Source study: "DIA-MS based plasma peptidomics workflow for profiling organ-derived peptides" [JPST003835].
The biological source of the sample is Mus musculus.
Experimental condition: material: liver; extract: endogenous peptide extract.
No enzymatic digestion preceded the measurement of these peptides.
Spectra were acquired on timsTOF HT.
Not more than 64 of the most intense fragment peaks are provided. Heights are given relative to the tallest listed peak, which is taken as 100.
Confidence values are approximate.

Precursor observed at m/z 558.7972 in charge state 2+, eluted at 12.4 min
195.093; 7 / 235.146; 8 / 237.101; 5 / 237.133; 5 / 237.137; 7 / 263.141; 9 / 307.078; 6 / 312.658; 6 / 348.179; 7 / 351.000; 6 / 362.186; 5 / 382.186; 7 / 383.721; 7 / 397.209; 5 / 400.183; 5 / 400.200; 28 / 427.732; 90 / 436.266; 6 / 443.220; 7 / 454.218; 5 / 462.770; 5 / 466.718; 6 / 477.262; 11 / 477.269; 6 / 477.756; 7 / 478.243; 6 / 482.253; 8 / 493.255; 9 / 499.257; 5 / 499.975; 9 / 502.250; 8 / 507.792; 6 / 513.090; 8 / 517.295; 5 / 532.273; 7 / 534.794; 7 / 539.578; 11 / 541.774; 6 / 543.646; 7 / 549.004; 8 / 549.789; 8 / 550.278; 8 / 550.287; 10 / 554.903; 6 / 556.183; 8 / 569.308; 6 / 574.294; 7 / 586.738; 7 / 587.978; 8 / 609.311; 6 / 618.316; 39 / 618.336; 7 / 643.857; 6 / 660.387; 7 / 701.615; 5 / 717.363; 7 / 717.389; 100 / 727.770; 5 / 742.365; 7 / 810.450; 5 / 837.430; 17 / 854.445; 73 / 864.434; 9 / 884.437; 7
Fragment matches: 717.389 is y(6), 427.732 is y(7) 2+, 854.445 is y(7), 618.316 is y(5), 400.200 is b(3), 837.430 is y(7)-NH3, 477.262 is y(8) 2+, 550.287 is precursor-H2O 2+ M+1, 263.141 is b(2), 493.255 is b(8) 2+, 550.278 is precursor-NH3 2+, 549.789 is precursor-H2O 2+, 235.146 is a(2), 348.179 is y(3), 382.186 is b(3)-H2O, 884.437 is b(7), 237.133 is VH internal, 499.257 is b(4)
Proposed sequence: YVHVNRDTL
Match confidence: almost certain
Modifications: none | Formula: C49H77N15O15 | Calculated monoisotopic mass: 1115.5724 Da | Mass error: +6.7 ppm | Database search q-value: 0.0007 | Stretches of unproven order: N5-R6